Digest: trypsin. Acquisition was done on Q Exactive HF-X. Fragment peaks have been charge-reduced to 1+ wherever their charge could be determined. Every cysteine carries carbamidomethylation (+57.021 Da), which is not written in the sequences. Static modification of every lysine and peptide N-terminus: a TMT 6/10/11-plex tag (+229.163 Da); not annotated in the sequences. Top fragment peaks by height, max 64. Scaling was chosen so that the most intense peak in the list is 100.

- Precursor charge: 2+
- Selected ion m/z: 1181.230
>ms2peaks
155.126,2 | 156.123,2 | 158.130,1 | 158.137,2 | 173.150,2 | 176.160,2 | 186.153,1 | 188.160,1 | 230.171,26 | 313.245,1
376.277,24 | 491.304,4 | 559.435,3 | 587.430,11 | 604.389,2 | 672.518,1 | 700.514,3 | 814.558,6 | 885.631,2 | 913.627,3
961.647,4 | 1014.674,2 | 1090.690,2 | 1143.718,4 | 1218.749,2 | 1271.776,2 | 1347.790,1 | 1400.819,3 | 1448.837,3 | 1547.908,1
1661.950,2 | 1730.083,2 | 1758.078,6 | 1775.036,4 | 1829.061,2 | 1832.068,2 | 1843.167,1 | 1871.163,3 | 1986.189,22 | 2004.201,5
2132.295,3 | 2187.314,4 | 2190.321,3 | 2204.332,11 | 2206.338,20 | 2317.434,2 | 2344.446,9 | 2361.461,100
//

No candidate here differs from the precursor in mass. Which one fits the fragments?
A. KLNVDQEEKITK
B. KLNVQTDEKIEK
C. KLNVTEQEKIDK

C: KLNVTEQEKIDK. The matched b and y ions number 10 for A, 10 for B and 22 for C.

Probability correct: 0.99
Ions assigned:
ion	m/z
p	2361.461
cleaved tag	230.171
y(1)	376.277
b(11)	1986.189
b(1)	587.430
b(9)	1758.078
b(3)	814.558
y(4)	961.647
y(2)	491.304
y(11)	1775.036
b(6)	1143.718
y(8)	1448.837
b(10)	1871.163
b(4)	913.627
b(8)	1400.819
b(2)	700.514
a(1)	559.435
y(3)	604.389
a(4)	885.631
y(10)	1661.950
y(6)	1218.749
a(9)	1730.083
y(5)	1090.690
b(7)	1271.776
b(5)	1014.674
a(2)	672.518
y(7)	1347.790
a(10)	1843.167
y(9)	1547.908